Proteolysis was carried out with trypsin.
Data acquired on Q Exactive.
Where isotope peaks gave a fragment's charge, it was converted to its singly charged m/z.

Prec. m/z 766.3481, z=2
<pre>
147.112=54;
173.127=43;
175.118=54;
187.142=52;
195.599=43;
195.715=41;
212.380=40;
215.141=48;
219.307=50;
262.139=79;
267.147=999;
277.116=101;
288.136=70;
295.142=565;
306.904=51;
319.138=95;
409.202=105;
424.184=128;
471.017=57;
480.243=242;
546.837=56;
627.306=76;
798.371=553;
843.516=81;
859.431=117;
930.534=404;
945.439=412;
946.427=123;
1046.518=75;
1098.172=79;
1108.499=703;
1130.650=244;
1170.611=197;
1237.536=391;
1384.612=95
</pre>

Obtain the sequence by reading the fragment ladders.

For the precursor at m/z 766.3481 in charge state 2+, the neutral mass is 1530.682 Da.

Stepping through the y ions from the C-terminus, beginning from water plus a proton (19.018):
y1 147.112: +128.094 = K
y2 262.139: +115.027 = D
y3 409.202: +147.063 = F
y4 480.243: +71.041 = A
y5 627.306: +147.063 = F
y7 798.371: +171.065 = tentatively G + N, order unknown
y8 945.439: +147.068 = F
y9 1108.499: +163.060 = Y
y10 1237.536: +129.037 = E
y11 1384.612: +147.076 = F
Delta (MH+ - last y): 147.08 = F

b series | from N-terminus | start H+ (1.007):
b2 295.142: +294.135 = tentatively F + F
b3 424.184: +129.042 = E

That gives FFEYF[gap 171.065]FAFDK; these steps do not settle the rest.

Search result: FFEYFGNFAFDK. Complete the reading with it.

171.065: GN, 171.064 by calculation
Whole peptide: calculated 1530.682 Da, measured 1530.682.

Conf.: firm
Labelled peaks: 147.112 y1 | 262.139 y2 | 267.147 a2 | 277.116 internal FE | 295.142 b2 | 319.138 internal FGN | 409.202 y3 | 424.184 b3 | 480.243 y4 | 627.306 y5 | 798.371 y7 | 945.439 y8 | 1108.499 y9 | 1237.536 y10 | 1384.612 y11